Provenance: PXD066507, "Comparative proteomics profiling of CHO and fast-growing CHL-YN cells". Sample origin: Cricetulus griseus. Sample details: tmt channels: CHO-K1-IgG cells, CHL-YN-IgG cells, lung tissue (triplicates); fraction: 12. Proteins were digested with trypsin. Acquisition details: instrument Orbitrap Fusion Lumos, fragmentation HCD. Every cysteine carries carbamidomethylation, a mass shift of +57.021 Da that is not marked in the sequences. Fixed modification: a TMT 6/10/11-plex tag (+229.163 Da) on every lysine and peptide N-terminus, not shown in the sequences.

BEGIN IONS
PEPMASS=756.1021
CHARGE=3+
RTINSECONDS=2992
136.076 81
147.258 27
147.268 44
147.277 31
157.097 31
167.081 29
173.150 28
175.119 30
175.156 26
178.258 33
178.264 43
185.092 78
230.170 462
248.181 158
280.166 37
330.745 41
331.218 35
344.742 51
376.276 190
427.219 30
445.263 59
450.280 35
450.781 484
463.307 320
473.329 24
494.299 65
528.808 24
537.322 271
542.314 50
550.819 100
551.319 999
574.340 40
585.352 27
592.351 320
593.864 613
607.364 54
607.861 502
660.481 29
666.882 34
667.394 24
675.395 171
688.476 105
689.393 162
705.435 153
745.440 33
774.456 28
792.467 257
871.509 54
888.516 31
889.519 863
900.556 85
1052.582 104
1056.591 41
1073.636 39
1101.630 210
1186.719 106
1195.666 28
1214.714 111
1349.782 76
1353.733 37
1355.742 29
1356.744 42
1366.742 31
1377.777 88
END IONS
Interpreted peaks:
  376.276 y1
  463.307 y2
  592.351 y3
  705.435 y4
  792.467 y5
  889.519 y6
  445.263 y6^2
  1052.582 y7
  1366.742 y10
  331.218 b1
  688.476 b2
  344.742 b2^2
  900.556 b4
  450.781 b4^2
  494.299 b5^2
  1101.630 b6
  551.319 b6^2
  1214.714 b7
  607.861 b7^2
  1377.777 b8
  689.393 b8^2
  574.340 y3-H2O
  774.456 y5-H2O
  871.509 y6-H2O
  542.314 b6-H2O^2
  660.481 a2
  1073.636 a6
  1186.719 a7
  1349.782 a8
  157.097 int. PS-CO
  167.081 int. PS-H2O
  185.092 int. PS
  427.219 int. PSIE
  136.076 imm Y
  230.170 cleaved tag
Sequence: TKPDSNLYPSIESK
Confidence in the match: confident, 99%
Modified residues: only the fixed ones
Elemental formula: C93[13C]12H171N20[15N]3O31
Calculated monoisotopic mass: 2265.2825 Da
Precursor error: +0.9 ppm
Share of listed intensity explained: 75%
Precursor neutral mass: 2265.284 Da